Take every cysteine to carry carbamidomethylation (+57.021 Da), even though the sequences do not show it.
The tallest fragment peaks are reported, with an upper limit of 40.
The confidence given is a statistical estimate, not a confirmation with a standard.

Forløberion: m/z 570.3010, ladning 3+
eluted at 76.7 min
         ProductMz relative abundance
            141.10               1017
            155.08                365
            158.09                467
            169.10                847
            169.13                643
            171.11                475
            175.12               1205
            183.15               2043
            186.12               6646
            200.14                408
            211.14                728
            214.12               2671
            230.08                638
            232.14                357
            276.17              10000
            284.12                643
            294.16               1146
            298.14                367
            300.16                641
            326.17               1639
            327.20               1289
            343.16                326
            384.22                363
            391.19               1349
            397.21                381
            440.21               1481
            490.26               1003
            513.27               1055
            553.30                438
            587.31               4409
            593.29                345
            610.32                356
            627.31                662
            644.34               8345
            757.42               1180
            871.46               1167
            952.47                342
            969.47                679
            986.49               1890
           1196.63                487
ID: NVLGEPIDNLGPVDTR
Conf.: confident
PTMs: none | Theoretical neutral mass: 1707.8792 Da | Backbone bonds with an ion: 14 of 15 | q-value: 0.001 | Protein's organism: Cajanus cajan | Precursor neutral mass: 1707.881 Da | Stretches of unproven order: N1-V2
Fragment ions:
- internal GP, 155.08
- y1-NH3, 158.09
- internal LG, 171.11
- y1, 175.12
- internal PI-CO, 183.15
- a2, 186.12
- internal PI, 211.14
- b2, 214.12
- internal DN, 230.08
- y2, 276.17
- internal GEP, 284.12
- y5^2+, 294.16
- internal LGE, 300.16
- internal PID, 326.17
- b3, 327.20
- internal IDN, 343.16
- b4, 384.22
- y3, 391.19
- internal LGEP, 397.21
- internal PIDN, 440.21
- y4, 490.26
- b5, 513.27
- internal PIDNL, 553.30
- y5, 587.31
- b6-NH3, 593.29
- b6, 610.32
- y6-NH3, 627.31
- y6, 644.34
- y7, 757.42
- y8, 871.46
- b9, 952.47
- y9-NH3, 969.47
- y9, 986.49
- y11, 1196.63

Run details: The material is from Cajanus cajan. Conditions of this sample: material: leaf. The proteins underwent trypsin digestion. Data acquired on Q Exactive HF.